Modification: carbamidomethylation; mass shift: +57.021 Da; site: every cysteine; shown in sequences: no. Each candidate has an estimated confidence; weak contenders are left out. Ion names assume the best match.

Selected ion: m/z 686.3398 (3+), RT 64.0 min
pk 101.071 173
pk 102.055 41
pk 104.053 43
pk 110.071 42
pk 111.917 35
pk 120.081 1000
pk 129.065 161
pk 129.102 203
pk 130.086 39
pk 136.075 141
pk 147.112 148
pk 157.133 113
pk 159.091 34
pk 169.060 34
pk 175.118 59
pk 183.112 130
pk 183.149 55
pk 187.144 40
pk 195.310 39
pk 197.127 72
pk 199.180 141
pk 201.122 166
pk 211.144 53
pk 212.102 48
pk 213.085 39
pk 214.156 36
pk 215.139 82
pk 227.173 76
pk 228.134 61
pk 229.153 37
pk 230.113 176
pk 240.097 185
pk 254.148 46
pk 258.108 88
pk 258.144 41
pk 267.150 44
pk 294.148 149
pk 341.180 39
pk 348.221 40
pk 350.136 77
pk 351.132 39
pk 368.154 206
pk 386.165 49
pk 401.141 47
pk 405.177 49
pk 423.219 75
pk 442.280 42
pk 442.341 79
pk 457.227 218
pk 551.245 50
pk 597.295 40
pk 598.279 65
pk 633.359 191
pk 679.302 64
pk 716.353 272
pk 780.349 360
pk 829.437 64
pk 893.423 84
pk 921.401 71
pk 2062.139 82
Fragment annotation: 147.112 [y1], 294.148 [y2], 551.245 [y4], 893.423 [y7], 679.302 [b6], 780.349 [b7], 129.102 [y1-H2O], 130.086 [y1-NH3], 405.177 [y3-NH3], 716.353 [y6-CH4SO], 829.437 [y7-CH4SO], 201.122 [a2], 350.136 [int(DFS)], 368.154 [int(QEQ-H2O)], 386.165 [int(QEQ)], 101.071 [immonium Q], 102.055 [immonium E], 104.053 [immonium M], 120.081 [immonium F]
Likeliest peptide: LDFSSETGTLLITQEQM(ox)K, 90%
Theoretical neutral mass: 2056.0034 Da
Precursor error: -2.8 ppm
Explained intensity: 51%
Cleavages seen: 6 of 17
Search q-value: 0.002
Precursor neutral mass: 2055.998 Da
Stretches of unproven order: L1-E6, G8-L11, I12-Q14, E15-Q16

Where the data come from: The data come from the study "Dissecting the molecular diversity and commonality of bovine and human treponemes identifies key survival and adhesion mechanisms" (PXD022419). Sample conditions: material: cell pellet. Proteins were subjected to digestion with trypsin. Instrument: Q Exactive.